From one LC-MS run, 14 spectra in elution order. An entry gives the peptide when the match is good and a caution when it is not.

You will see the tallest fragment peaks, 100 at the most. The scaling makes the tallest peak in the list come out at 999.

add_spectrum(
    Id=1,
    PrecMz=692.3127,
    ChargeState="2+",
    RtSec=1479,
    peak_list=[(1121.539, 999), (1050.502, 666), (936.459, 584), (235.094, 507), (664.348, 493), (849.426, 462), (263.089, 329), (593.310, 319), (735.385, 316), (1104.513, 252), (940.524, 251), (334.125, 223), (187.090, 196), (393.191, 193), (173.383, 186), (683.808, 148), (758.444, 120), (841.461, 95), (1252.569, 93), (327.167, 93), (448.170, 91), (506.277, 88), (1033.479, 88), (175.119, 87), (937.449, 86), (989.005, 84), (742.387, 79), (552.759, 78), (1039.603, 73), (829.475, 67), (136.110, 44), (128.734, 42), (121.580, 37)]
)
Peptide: MMANSNAASISMR (prob. 99%)
Bond coverage: 11 of 12 | Stretches of unproven order: S11-M12
Ions assigned: y1 (175.119), a2 (235.094), b2 (263.089), b3 (334.125), y3 (393.191), b4 (448.170), y4 (506.277), y11-NH3++ (552.759), y5 (593.310), y6 (664.348), precursor-NH3++ (683.808), y7 (735.385), y8 (849.426), y9 (936.459), y10-NH3 (1033.479), y10 (1050.502), y11-NH3 (1104.513), y11 (1121.539), y12 (1252.569)

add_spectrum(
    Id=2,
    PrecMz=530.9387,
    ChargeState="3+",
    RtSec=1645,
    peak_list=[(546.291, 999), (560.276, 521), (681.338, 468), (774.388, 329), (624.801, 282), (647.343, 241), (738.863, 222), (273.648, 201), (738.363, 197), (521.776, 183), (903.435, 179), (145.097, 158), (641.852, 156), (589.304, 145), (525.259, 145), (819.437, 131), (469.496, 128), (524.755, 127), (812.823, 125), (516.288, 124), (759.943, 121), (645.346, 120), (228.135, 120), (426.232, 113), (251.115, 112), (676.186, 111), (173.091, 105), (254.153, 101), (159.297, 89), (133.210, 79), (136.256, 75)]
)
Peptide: TAPGVYVEEVPSSQK (prob. 99%)
Bond coverage: 7 of 14 | Stretches of unproven order: T1-A2, P3-V5, P11-K15
Ions assigned: a2 (145.097), b2 (173.091), y5++ (273.648), b5 (426.232), precursor-NH3+++ (525.259), y5 (546.291), b6 (589.304), y6 (645.346), y7 (774.388), y8 (903.435)

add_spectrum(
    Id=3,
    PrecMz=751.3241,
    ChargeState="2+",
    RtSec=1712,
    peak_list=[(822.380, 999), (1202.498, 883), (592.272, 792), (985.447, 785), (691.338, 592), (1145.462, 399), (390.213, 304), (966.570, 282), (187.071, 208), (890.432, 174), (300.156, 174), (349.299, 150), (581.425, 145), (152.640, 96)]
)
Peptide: GELGC(cam)YMVSDGSAR (prob. 99%)
Bond coverage: 8 of 13 | Stretches of unproven order: G1-E2, S9-D10, G11-R14
Ions assigned: b2 (187.071), b3 (300.156), y4 (390.213), y6 (592.272), y7 (691.338), y8 (822.380), y9 (985.447), y10 (1145.462), y11 (1202.498)

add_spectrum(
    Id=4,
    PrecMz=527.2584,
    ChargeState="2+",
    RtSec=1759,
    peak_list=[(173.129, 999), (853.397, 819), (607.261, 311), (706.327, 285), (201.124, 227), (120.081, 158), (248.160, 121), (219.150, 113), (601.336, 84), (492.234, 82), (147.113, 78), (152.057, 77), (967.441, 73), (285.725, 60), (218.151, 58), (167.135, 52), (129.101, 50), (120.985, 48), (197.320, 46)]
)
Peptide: SIFVDEN(deam)TK (prob. 98%)
Bond coverage: 6 of 8 | Stretches of unproven order: S1-I2, E6-N7
Ions assigned: imm F (120.081), y1-H2O (129.101), y1 (147.113), a2 (173.129), b2 (201.124), y2 (248.160), y4 (492.234), y5 (607.261), y6 (706.327), y7 (853.397)

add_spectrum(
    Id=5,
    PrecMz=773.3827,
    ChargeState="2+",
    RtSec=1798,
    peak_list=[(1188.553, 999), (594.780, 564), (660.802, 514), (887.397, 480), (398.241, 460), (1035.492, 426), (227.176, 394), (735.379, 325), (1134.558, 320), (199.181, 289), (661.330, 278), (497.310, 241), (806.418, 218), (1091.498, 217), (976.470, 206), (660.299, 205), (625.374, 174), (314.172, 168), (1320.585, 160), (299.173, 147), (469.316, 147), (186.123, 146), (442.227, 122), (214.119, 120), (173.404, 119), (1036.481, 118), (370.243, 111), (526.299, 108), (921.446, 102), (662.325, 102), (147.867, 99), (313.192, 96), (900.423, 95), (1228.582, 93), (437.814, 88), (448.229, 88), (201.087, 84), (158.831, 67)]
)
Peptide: LIMPDSDISEQAAR (prob. 90%)
Bond coverage: 5 of 13 | Stretches of unproven order: S6-I8, S9-R14
Ions assigned: a2 (199.181), b2 (227.176), y11++ (594.780), y12++ (660.299), y6 (661.330), y9 (976.470), y10 (1091.498), y11 (1188.553)

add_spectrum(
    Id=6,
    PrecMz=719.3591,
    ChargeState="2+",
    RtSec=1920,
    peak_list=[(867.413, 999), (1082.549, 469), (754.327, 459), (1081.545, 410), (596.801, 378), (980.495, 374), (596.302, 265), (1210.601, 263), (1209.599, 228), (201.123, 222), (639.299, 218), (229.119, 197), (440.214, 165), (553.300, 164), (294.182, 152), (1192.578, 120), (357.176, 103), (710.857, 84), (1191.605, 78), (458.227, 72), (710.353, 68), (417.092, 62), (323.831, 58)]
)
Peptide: VQ(deam)QTILDSEEFK (prob. 95%)
Bond coverage: 7 of 11 | Stretches of unproven order: V1-Q2, S8-E10, F11-K12
Ions assigned: a2 (201.123), b2 (229.119), y2 (294.182), b3 (357.176), b4-H2O (440.214), b4 (458.227), b5-H2O (553.300), y10-H2O++ (596.302), y10-H2O++ iso1 (596.801), y5 (639.299), precursor-H2O++ (710.353), precursor-H2O++ iso1 (710.857), y6 (754.327), y7 (867.413), y8 (980.495), y9 (1081.545), y9 iso1 (1082.549), y10-NH3 (1192.578), y10 (1209.599), y10 iso1 (1210.601)

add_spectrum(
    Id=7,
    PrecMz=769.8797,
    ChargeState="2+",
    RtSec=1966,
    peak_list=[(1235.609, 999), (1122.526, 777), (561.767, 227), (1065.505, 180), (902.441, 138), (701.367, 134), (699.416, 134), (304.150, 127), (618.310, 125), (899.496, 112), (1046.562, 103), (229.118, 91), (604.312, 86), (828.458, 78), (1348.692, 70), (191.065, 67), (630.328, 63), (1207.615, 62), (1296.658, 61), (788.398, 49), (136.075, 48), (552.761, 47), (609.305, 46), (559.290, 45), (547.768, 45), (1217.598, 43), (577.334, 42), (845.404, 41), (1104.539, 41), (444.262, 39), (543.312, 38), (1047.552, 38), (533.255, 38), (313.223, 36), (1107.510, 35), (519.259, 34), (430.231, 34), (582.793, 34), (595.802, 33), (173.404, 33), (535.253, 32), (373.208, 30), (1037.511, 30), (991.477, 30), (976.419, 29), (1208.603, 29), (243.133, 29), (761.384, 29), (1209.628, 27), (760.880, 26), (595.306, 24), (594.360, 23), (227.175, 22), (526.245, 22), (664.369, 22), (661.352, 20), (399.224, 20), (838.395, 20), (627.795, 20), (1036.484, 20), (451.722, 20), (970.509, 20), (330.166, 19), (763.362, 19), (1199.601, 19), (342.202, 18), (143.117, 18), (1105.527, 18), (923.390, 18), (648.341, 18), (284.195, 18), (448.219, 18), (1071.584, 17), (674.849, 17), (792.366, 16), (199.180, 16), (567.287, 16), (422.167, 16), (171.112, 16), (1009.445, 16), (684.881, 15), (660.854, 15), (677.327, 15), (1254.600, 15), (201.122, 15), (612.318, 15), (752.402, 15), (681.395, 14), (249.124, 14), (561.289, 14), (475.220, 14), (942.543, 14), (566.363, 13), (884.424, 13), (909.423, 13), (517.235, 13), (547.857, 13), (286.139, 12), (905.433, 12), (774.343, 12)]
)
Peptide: KAIMDAASGGYGLIDG (prob. 99%)
Bond coverage: 11 of 15 | Stretches of unproven order: K1-I3, D15-G16
Ions assigned: imm Y (136.075), internal GL-CO (143.117), internal GL (171.112), y2 (191.065), internal LI-CO (199.180), internal ID-CO (201.122), internal LI (227.175), internal ID (229.118), internal GLI (284.195), y3-H2O (286.139), y3 (304.150), b3 (313.223), internal LID (342.202), y4-H2O (399.224), b4 (444.262), b10++ (451.722), b11++ (533.255), b12-H2O++ (552.761), b5 (559.290), b12++ (561.767), b13-H2O++ (609.305), b6-H2O (612.318), b13++ (618.310), b6 (630.328), b14++ (674.849), b7 (701.367), precursor-H2O++ (760.880), precursor-H2O++ iso1 (761.384), b8 (788.398), y9 (838.395), b10-H2O (884.424), b10 (902.441), y10 (909.423), a11 (1037.511), b11 (1065.505), b12 (1122.526), a13 (1207.615), b13-H2O (1217.598), b13 (1235.609), b14 (1348.692)

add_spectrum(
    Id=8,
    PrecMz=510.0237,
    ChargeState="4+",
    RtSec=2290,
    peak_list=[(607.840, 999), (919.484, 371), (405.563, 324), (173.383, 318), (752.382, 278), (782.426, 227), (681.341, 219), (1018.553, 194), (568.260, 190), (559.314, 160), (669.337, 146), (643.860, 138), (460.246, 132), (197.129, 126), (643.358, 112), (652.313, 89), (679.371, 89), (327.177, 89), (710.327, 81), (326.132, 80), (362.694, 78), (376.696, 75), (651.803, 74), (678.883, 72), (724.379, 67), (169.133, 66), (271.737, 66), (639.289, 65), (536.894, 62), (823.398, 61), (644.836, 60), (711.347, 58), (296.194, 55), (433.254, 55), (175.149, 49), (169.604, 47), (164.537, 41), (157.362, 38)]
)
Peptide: MGHIELAAPVVHIW(diox)YLR (prob. 85%)
Bond coverage: 10 of 16 | Stretches of unproven order: M1-H3, I4-E5, W14-R17
Ions assigned: internal PV-CO (169.133), internal PV (197.129), b3 (326.132), b7++ (376.696), y9+++ (405.563), y6++ (460.246), y8++ (559.314), b5 (568.260), y9++ (607.840), y10++ (643.358), y10++ iso1 (643.860), y4-NH3 (652.313), y4 (669.337), y11++ (678.883), b6 (681.341), b7 (752.382), y5 (782.426), y6 (919.484), y7 (1018.553)

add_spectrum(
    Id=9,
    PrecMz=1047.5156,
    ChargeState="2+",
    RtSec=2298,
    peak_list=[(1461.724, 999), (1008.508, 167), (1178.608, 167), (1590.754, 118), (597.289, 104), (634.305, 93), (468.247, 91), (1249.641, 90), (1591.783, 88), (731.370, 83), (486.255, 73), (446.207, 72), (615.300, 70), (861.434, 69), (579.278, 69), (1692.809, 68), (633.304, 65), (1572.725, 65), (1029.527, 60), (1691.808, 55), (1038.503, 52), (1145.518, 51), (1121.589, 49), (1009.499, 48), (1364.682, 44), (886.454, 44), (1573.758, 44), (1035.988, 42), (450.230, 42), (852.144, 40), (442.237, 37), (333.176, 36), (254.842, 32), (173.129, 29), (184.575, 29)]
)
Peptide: SLTTTEPDAGIFNIDSN(deam)GLK (prob. 95%)
Bond coverage: 10 of 19 | Stretches of unproven order: S1-T4, N13-I14, D15-K20
Ions assigned: a2 (173.129), b5-H2O (486.255), b6-H2O (615.300), b6 (633.304), y6 (634.305), y14++ (731.370), y8 (861.434), y9 (1008.508), precursor-H2O++ (1038.503), y10 (1121.589), y11 (1178.608), y12 (1249.641), y13 (1364.682), y14 (1461.724), y15-H2O (1572.725), y15-NH3 (1573.758), y15 (1590.754), y16 (1691.808), y16 iso1 (1692.809)

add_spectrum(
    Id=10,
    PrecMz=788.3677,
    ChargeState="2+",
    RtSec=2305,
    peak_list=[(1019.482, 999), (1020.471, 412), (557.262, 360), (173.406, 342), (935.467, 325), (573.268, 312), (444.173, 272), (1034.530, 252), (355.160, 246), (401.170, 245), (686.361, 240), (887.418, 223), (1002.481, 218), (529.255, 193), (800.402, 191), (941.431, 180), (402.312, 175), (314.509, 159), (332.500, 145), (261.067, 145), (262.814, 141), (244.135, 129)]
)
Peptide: GDLDGVPEQAFLNSGG (prob. 60%)
Ions assigned: internal PEQ (355.160), b4 (401.170), b6 (557.262), internal PEQAF (573.268), y10 (1019.482)

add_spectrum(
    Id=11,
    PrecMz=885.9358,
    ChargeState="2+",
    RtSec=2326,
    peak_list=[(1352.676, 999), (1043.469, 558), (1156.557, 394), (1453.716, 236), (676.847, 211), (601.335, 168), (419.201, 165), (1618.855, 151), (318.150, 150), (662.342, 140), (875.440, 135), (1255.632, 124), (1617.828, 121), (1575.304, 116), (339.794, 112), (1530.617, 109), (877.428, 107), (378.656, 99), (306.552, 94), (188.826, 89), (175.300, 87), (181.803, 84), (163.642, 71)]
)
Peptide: LGM(ox)TPVIYW(diox)GSEELK (prob. 40%)
Ions assigned: b3 (318.150), b4 (419.201), y6 (662.342), y11++ (676.847), precursor-NH3++ (877.428), y8 (1043.469), y9 (1156.557), y10 (1255.632), y11 (1352.676), y12 (1453.716)

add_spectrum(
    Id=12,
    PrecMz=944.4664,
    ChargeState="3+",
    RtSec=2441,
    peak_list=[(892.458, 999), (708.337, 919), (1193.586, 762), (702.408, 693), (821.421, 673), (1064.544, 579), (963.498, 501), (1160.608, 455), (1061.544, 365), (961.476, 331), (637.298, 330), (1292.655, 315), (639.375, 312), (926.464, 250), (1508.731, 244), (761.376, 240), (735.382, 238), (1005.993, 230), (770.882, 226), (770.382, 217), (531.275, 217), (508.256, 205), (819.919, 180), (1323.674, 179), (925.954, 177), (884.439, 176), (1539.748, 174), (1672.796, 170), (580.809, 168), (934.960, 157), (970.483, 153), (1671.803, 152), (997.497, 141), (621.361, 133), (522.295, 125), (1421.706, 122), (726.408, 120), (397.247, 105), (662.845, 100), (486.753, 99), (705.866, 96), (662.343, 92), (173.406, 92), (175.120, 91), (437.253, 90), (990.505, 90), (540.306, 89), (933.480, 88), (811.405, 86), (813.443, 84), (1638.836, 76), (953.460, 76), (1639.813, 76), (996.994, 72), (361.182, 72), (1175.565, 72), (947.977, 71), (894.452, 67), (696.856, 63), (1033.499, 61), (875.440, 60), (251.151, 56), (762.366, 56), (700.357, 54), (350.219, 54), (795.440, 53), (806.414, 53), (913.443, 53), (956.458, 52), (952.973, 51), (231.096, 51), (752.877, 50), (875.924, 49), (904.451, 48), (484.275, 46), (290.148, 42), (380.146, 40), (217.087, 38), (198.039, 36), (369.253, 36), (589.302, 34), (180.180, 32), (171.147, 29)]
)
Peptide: IHVSPSNPTGAVYSEVETAAIAEFADR (prob. 99%)
Bond coverage: 22 of 26 | Stretches of unproven order: I1-H2, P5-N7, P8-T9
Ions assigned: y1 (175.120), b2 (251.151), y2 (290.148), b3 (350.219), y3 (361.182), internal YSE (380.146), b4 (437.253), b10-H2O++ (486.753), y4 (508.256), b11++ (531.275), b12++ (580.809), internal PTGAVY (589.302), y5 (637.298), b13++ (662.343), b13++ iso1 (662.845), b14-H2O++ (696.856), b14++ (705.866), y6 (708.337), b7 (735.382), b15-H2O++ (761.376), b15++ (770.382), b15++ iso1 (770.882), b16-NH3++ (811.405), b16++ (819.919), y7 (821.421), y8-NH3 (875.440), b17-NH3++ (875.924), b17++ (884.439), y8 (892.458), b18-H2O++ (925.954), b18-H2O++ iso1 (926.464), b9 (933.480), b18++ (934.960), b19-H2O++ (961.476), y9 (963.498), b19++ (970.483), b10 (990.505), b20-H2O++ (996.994), b20-NH3++ (997.497), b20++ (1005.993), b11 (1061.544), y10 (1064.544), b12 (1160.608), y11-H2O (1175.565), y11 (1193.586), y12 (1292.655), b13 (1323.674), y13 (1421.706), y14 (1508.731), b15 (1539.748), b16 (1638.836), y15 (1671.803), y15 iso1 (1672.796)

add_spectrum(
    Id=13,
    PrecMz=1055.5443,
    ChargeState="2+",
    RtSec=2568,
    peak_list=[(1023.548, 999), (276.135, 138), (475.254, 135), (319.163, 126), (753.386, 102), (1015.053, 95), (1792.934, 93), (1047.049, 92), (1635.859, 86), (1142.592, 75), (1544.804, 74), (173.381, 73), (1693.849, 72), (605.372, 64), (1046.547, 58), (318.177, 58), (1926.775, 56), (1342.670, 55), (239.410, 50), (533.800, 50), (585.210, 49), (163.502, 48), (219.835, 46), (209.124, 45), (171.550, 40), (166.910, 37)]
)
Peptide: FQILM(ox)YRPLYFFGVGN(deam)K (prob. 70%)
Ions assigned: b2 (276.135), y3 (319.163), y5 (475.254), precursor-CH4SO++ (1023.548), precursor-H2O++ (1046.547), precursor-H2O++ iso1 (1047.049), y10 (1142.592), y13-CH4SO (1544.804), b12 (1635.859)

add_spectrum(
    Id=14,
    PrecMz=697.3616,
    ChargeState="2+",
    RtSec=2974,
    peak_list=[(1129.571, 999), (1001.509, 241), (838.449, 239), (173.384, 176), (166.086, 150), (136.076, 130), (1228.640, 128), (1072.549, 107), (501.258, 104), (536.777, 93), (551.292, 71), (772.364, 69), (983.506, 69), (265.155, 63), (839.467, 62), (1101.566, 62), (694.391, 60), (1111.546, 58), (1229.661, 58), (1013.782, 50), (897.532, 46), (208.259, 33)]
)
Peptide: LPFPPAASGYAGVF (prob. 90%)
Bond coverage: 6 of 13 | Stretches of unproven order: L1-A7, S8-G9
Ions assigned: imm Y (136.076), y1 (166.086), y2 (265.155), b7 (694.391), b9 (838.449), b10-H2O (983.506), b10 (1001.509), b11 (1072.549), b12 (1129.571), b13 (1228.640)

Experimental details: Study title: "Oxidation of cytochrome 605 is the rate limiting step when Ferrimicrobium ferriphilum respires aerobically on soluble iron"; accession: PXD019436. The sample under study is from Ferrimicrobium acidiphilum DSM 19497. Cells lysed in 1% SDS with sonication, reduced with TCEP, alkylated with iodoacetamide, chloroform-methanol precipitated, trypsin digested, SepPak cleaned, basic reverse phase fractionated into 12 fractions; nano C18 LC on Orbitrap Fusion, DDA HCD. Experimental condition: strain: DSM 19497; material: cells. Proteolysis was carried out with trypsin. The spectra come from Orbitrap Fusion, and fragmentation was by HCD.